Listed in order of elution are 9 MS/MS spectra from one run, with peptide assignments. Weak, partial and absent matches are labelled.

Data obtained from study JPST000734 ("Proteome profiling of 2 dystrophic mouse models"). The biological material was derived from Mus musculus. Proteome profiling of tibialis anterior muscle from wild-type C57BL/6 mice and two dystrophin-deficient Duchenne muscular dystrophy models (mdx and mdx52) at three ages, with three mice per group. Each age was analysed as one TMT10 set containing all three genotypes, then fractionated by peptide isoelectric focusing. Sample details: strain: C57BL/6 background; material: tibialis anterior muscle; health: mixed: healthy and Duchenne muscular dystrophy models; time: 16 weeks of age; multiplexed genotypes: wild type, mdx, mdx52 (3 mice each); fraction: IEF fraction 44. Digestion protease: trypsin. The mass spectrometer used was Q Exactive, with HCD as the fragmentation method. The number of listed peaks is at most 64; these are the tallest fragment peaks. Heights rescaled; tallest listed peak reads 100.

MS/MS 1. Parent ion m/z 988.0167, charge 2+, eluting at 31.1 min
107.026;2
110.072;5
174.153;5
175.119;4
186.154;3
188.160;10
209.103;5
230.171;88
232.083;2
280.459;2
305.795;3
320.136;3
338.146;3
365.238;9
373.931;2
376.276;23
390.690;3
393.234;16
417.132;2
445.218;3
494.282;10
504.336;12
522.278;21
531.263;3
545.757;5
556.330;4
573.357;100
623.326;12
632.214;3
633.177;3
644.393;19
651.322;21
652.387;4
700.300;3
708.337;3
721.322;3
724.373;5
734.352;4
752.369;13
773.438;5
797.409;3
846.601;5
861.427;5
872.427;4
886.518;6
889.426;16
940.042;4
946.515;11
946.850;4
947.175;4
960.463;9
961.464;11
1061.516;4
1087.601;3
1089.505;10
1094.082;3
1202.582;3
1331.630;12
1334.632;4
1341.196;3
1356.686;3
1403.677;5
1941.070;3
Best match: [+229.1629]-YEETHAELEAS[-18.0106]QK[+229.1629]
How sure: 90%
Not ruled out: -
Modified residues: a TMT 6/10/11-plex tag on the N-terminus, dehydration on S11 and a TMT 6/10/11-plex tag on K13
Mass error: +4.5 ppm
Explained intensity: 78%
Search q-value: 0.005
Residues whose order the peaks leave open: none
Assigned peaks: 110.072 -> imm(H) | 209.103 -> internal HA | 230.171 -> whole tag | 320.136 -> internal HAE-H2O | 338.146 -> internal HAE | 365.238 -> a(1) | 376.276 -> y(1) | 393.234 -> b(1) | 494.282 -> a(2) | 504.336 -> y(2) | 522.278 -> b(2) | 556.330 -> y(3)-NH3 | 573.357 -> y(3) | 623.326 -> a(3) | 644.393 -> y(4) | 651.322 -> b(3) | 724.373 -> a(4) | 734.352 -> b(4)-H2O | 752.369 -> b(4) | 773.438 -> y(5) | 861.427 -> a(5) | 886.518 -> y(6) | 889.426 -> b(5) | 960.463 -> b(6) | 961.464 -> b(6) isotope | 1061.516 -> a(7) | 1089.505 -> b(7) | 1202.582 -> b(8) | 1331.630 -> b(9)

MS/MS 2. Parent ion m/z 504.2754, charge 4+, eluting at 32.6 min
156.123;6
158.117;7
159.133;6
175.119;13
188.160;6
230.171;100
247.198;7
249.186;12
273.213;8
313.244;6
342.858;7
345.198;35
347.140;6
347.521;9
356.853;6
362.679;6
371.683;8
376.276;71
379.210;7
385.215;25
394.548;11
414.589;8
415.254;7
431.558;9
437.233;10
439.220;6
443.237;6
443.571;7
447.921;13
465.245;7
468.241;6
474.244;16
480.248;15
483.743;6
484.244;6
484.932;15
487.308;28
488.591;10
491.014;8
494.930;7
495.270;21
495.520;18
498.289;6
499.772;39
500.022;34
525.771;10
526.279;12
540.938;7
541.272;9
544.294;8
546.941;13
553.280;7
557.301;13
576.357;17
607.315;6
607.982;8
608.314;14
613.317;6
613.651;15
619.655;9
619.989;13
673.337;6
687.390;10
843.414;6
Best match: [+229.1629]-DAQEK[+229.1629]LEQAEK[+229.1629] + a calcium ion in place of two protons (+37.947 Da) (site open)
How sure: 90%
Not ruled out: -
Assigned peaks: 230.171 -> whole tag | 345.198 -> b(1) | 376.276 -> y(1) | 447.921 -> y(7) 3+ | 483.743 -> y(6)-H2O 2+ | 484.244 -> y(6)-H2O 2+ isotope | 487.308 -> y(2)-H2O | 499.772 -> p-H2O 4+ | 500.022 -> p-NH3 4+ | 526.279 -> b(3)-H2O | 544.294 -> b(3) | 557.301 -> y(10) 3+ | 576.357 -> y(3) | 673.337 -> b(4) | 687.390 -> y(4)-NH3

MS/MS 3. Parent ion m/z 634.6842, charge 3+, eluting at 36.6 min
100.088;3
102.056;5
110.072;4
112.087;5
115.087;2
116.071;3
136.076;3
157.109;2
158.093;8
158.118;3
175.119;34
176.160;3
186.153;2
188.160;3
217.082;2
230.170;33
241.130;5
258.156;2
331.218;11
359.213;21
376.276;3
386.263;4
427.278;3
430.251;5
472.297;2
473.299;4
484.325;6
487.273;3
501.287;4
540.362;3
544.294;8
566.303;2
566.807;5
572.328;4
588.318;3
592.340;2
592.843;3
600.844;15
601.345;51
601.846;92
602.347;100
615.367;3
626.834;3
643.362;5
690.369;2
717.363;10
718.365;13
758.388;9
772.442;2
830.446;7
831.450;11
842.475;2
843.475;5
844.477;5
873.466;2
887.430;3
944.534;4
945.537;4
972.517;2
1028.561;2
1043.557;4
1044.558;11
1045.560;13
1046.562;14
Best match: [+229.1629]-EQGVDENETLLLRR with an M+1 precursor
How sure: 99%
Not ruled out: -
Modified residues: a TMT 6/10/11-plex tag on the N-terminus
Explained intensity: 27%
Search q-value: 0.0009
Residues whose order the peaks leave open: N7-E8, T9-L12
Assigned peaks: 102.056 -> imm(E) | 112.087 -> imm(R-NH3) | 157.109 -> y(1)-H2O | 158.093 -> y(1)-NH3 | 175.119 -> y(1) | 230.170 -> whole tag | 331.218 -> y(2) | 359.213 -> b(1) | 386.263 -> y(6) 2+ | 427.278 -> y(3)-NH3 | 487.273 -> b(2) | 540.362 -> y(4)-NH3 | 544.294 -> b(3) | 572.328 -> y(9) 2+ | 615.367 -> a(4) | 643.362 -> b(4) | 758.388 -> b(5) | 887.430 -> b(6)

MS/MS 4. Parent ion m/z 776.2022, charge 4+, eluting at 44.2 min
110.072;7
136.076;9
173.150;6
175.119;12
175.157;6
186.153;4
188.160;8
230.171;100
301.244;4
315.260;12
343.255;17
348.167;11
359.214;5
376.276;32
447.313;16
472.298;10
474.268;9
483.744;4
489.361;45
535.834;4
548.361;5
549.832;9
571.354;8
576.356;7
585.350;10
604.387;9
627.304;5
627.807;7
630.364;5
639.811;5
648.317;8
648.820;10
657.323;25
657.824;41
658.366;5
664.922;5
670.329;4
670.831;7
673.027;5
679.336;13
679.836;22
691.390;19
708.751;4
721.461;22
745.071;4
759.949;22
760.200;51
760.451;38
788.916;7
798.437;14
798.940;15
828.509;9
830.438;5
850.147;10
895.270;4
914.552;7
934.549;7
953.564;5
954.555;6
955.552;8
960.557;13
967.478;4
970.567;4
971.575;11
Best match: [+229.1629]-IEGEM[+15.9949]K[+229.1629]APDVDIK[+229.1629]GPNVDIK[+229.1629] with an M+1 precursor
How sure: 98%
Not ruled out: -
Modified residues: a TMT 6/10/11-plex tag on the N-terminus, oxidation on M5, a TMT 6/10/11-plex tag on K6, a TMT 6/10/11-plex tag on K13 and a TMT 6/10/11-plex tag on K20
Explained intensity: 52%
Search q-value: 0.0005
Residues whose order the peaks leave open: G3-E4, M5-A7, P8-D9, V10-D11, P15-V17
Assigned peaks: 230.171 -> whole tag | 315.260 -> a(1) | 343.255 -> b(1) | 376.276 -> y(1) | 472.298 -> b(2) | 489.361 -> y(2) | 604.387 -> y(3) | 630.364 -> a(4) | 658.366 -> b(4) | 664.922 -> y(8) 2+ | 721.461 -> y(9) 2+ | 759.949 -> p-CH4SO 4+ | 760.200 -> p-CH4SO 4+ isotope | 760.451 -> p-CH4SO 4+ 2nd isotope | 828.509 -> y(11) 2+ | 830.438 -> b(11) 2+ | 914.552 -> y(6) | 934.549 -> y(13) 2+ | 953.564 -> y(7)-H2O | 954.555 -> y(7)-NH3 | 955.552 -> y(7)-NH3 isotope | 971.575 -> y(7)

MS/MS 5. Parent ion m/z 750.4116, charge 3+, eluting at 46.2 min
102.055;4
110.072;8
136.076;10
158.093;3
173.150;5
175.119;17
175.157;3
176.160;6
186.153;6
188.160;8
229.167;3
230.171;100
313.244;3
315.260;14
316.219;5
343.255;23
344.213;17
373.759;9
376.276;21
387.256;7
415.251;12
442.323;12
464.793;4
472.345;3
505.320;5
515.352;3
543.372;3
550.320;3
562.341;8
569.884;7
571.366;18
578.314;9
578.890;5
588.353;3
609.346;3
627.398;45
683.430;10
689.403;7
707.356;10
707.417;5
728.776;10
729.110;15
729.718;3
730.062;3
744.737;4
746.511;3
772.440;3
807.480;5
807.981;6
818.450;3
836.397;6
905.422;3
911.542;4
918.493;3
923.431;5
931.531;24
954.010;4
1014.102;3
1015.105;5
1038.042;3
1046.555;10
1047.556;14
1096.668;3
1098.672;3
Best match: [+229.1629]-NAYEESLD[-18.0106]QLETLK[+229.1629]R
How sure: 70%
Not ruled out: [+229.1629]-NAYEESLDQLE[-18.0106]TLK[+229.1629]R, probability 20%; something unlisted, probability 10%
The site of the modification is ambiguous.
Assigned peaks under the best match: 102.055 -> imm(E) | 136.076 -> imm(Y) | 158.093 -> y(1)-NH3 | 175.119 -> y(1) | 230.171 -> whole tag | 316.219 -> a(1) | 344.213 -> b(1) | 373.759 -> y(4) 2+ | 387.256 -> a(2) | 415.251 -> b(2) | 515.352 -> y(2)-NH3 | 550.320 -> a(3) | 578.314 -> b(3) | 707.356 -> b(4) | 707.417 -> y(10) 2+ | 744.737 -> p-NH3 3+ | 746.511 -> y(4) | 836.397 -> b(5) | 905.422 -> b(6)-H2O | 923.431 -> b(6)

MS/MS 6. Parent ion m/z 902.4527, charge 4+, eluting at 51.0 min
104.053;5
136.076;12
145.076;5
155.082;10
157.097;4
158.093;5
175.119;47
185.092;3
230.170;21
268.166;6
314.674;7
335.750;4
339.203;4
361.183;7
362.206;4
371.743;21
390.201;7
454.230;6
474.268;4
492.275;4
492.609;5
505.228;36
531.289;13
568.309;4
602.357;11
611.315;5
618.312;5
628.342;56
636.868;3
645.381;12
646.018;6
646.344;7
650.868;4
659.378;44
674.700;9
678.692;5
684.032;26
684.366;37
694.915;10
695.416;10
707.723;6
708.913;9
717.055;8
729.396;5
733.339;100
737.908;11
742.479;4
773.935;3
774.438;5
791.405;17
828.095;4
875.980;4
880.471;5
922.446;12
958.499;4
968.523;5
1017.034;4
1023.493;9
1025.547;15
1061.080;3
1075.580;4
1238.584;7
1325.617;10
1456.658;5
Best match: [+229.1629]-C[+57.0215]DIDIRK[+229.1629]DLYANNVMSGGTTMYPGIADR with an M+2 precursor
How sure: 45%
Not ruled out: [+229.1629]-C[+57.0215]DIDIRK[+229.1629]DLYANN[+0.9840]VMSGGTTMYPGIADR with an M+1 precursor, probability 40%; something unlisted, probability 15%
The extra dalton could be deamidation or an isotope peak.
Assigned peaks under the best match: 104.053 -> imm(M) | 136.076 -> imm(Y) | 155.082 -> internal PG | 158.093 -> y(1)-NH3 | 175.119 -> y(1) | 230.170 -> whole tag | 268.166 -> internal PGI | 314.674 -> y(6) 2+ | 339.203 -> internal PGIA | 361.183 -> y(3) | 362.206 -> a(1) | 390.201 -> b(1) | 454.230 -> internal PGIAD | 474.268 -> y(4) | 492.275 -> b(8) 3+ | 492.609 -> b(8) 3+ isotope | 505.228 -> b(2) | 531.289 -> y(5) | 611.315 -> y(6)-NH3 | 618.312 -> b(3) | 628.342 -> y(6) | 646.018 -> b(12) 3+ | 684.032 -> b(13) 3+ | 684.366 -> b(13) 3+ isotope | 717.055 -> b(14) 3+ | 729.396 -> b(8)-NH3 2+ | 733.339 -> b(4) | 737.908 -> b(8) 2+ | 742.479 -> internal DIRK[+229.1629] | 791.405 -> y(7) | 875.980 -> b(10) 2+ | 922.446 -> y(8) | 968.523 -> b(12) 2+ | 1017.034 -> b(13)-NH3 2+ | 1023.493 -> y(9) | 1025.547 -> b(13) 2+ | 1238.584 -> y(12) | 1325.617 -> y(13) | 1456.658 -> y(14)

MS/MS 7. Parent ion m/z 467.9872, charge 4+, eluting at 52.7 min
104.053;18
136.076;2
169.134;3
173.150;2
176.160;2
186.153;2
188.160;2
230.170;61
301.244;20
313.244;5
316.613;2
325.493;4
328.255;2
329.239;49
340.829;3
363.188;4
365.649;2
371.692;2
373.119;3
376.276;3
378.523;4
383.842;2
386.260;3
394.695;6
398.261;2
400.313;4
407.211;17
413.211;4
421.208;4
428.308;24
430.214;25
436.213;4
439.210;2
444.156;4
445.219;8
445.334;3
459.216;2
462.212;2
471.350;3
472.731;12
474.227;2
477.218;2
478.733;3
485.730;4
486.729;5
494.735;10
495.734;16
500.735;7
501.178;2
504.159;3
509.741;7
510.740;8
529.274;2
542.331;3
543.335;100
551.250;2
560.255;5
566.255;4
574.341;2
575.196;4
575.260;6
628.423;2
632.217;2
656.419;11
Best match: unidentified

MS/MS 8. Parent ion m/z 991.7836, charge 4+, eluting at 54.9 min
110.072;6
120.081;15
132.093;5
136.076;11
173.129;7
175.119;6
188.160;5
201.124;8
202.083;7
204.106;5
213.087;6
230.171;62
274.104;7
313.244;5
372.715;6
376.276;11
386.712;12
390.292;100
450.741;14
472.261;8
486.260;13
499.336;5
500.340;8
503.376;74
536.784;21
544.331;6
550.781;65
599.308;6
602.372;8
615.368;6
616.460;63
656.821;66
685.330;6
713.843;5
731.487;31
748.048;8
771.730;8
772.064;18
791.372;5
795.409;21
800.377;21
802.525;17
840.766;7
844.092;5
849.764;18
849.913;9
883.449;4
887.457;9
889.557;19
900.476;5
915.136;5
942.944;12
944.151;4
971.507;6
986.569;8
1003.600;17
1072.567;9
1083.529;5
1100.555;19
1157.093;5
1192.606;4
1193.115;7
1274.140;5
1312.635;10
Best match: no confident match

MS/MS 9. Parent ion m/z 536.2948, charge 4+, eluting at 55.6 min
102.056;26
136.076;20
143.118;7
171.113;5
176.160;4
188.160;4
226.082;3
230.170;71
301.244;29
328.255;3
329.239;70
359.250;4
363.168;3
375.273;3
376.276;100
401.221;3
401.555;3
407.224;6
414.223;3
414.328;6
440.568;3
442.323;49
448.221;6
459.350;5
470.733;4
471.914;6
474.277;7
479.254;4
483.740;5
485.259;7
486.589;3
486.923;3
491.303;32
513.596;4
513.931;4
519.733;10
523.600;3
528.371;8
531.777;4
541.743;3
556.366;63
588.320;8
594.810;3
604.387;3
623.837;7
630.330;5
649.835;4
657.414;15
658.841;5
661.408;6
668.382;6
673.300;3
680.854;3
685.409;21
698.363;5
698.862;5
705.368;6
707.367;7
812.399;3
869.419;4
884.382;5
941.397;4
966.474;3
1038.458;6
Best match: unidentified